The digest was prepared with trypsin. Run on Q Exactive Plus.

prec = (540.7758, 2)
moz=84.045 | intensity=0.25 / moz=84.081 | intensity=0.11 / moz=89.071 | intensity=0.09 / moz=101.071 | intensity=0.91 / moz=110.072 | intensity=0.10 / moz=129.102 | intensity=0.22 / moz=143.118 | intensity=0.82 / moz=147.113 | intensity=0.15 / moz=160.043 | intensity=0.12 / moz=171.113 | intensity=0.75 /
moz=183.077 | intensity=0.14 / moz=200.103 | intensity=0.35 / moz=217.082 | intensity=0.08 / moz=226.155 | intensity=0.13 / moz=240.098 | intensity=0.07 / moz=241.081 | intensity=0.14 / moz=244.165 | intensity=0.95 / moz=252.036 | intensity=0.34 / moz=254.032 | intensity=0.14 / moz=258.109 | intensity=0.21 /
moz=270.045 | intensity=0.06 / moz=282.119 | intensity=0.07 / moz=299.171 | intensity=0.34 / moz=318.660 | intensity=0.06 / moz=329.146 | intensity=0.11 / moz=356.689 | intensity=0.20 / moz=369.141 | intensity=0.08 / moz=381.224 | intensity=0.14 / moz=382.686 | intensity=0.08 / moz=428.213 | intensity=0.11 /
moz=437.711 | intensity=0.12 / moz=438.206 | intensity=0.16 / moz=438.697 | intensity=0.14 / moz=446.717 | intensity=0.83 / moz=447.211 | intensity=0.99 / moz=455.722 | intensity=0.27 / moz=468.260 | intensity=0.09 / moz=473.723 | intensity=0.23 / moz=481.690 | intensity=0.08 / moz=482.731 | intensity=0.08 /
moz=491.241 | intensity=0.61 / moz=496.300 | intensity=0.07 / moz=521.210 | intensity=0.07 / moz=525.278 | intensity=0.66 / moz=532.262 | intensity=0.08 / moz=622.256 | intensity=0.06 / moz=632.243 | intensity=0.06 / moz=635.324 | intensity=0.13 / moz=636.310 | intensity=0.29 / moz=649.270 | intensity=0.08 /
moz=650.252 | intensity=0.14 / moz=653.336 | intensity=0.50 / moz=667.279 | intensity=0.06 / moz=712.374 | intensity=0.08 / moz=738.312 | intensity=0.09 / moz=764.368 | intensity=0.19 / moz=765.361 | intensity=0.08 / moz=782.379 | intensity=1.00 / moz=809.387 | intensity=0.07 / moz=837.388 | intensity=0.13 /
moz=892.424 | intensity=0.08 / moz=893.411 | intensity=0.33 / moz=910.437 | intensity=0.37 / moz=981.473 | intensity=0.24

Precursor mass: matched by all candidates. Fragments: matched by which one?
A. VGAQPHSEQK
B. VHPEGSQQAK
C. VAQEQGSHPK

C
b and y ions matched in the spectrum: 3 for A, 3 for B and 15 for C.

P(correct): 99%
Assignments: 147.113 -> y1 +K, 244.165 -> y2 +P, 381.224 -> y3 +H, 468.260 -> y4 +S, 525.278 -> y5 +G, 653.336 -> y6 +Q, 782.379 -> y7 +E, 910.437 -> y8 +Q, 455.722 -> y8²⁺, 981.473 -> y9 +A, 491.241 -> y9²⁺, 171.113 -> b2 +VA, 299.171 -> b3 +Q, 428.213 -> b4 +E, 837.388 -> b8, 129.102 -> y1-H2O, 226.155 -> y2-H2O, 635.324 -> y6-H2O, 636.310 -> y6-NH3, 318.660 -> y6-NH3²⁺, 764.368 -> y7-H2O, 382.686 -> y7-H2O²⁺, 892.424 -> y8-H2O, 893.411 -> y8-NH3, 446.717 -> y8-H2O²⁺, 447.211 -> y8-NH3²⁺, 482.731 -> y9-NH3²⁺, 143.118 -> a2, 809.387 -> a8, 532.262 -> precursor-NH3²⁺, 200.103 -> internal-AQ, 240.098 -> internal-QE-H2O, 258.109 -> internal-QE, 282.119 -> internal-GSH, 329.146 -> internal-AQE, 84.045 -> imm E-H2O, 84.081 -> imm K-NH3, 101.071 -> imm Q, 110.072 -> imm H